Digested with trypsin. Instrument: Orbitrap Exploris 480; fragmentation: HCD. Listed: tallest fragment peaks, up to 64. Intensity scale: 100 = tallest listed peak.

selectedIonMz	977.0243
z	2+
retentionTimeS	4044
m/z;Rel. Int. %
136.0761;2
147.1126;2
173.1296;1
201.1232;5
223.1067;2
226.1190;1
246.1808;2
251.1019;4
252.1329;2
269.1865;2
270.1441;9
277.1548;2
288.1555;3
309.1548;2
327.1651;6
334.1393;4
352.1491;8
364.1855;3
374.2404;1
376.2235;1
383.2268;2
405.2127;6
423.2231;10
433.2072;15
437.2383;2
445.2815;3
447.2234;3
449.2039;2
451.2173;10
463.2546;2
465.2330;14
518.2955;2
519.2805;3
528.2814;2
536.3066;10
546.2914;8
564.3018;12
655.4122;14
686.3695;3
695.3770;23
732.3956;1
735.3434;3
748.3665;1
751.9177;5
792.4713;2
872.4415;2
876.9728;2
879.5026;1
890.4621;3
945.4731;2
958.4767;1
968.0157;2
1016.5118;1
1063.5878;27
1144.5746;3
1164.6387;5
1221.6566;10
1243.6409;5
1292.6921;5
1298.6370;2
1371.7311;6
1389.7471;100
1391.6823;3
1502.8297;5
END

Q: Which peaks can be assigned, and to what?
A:
y1	147.1126
y2	246.1808
y3	374.2404
y6	655.4122
y7	792.4713
y8	879.5026
y10	1063.5878
y11	1164.6387
y12	1221.6566
y13	1292.6921
y14	1389.7471
y14²⁺	695.3770
y15	1502.8297
y15²⁺	751.9177
y17²⁺	876.9728
b2	201.1232
b3	288.1555
b4	451.2173
b5	564.3018
b7	732.3956
b9	890.4621
b13	1298.6370
y14-H2O	1371.7311
y14-H2O²⁺	686.3695
b3-H2O	270.1441
b4-H2O	433.2072
b5-H2O	546.2914
a2	173.1296
a4	423.2231
a5	536.3066
precursor-H2O²⁺	968.0157
SY-CO internal	223.1067
PAG internal	226.1190
SY internal	251.1019
YL internal	277.1548
PAGT internal	327.1651
TSY-H2O internal	334.1393
TSY internal	352.1491
SYL internal	364.1855
TSYL internal	465.2330
imm Y	136.0761

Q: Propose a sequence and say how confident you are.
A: VTSYLPAGTPSSHPIAQVK (99%)

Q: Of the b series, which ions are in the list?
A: b2, b3, b4, b5, b7, b9 and b13.

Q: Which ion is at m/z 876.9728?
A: The peak at m/z 876.9728 is assigned to y17²⁺, which represents the last 17 residues (SYLPAGTPSSHPIAQVK), charge 2+.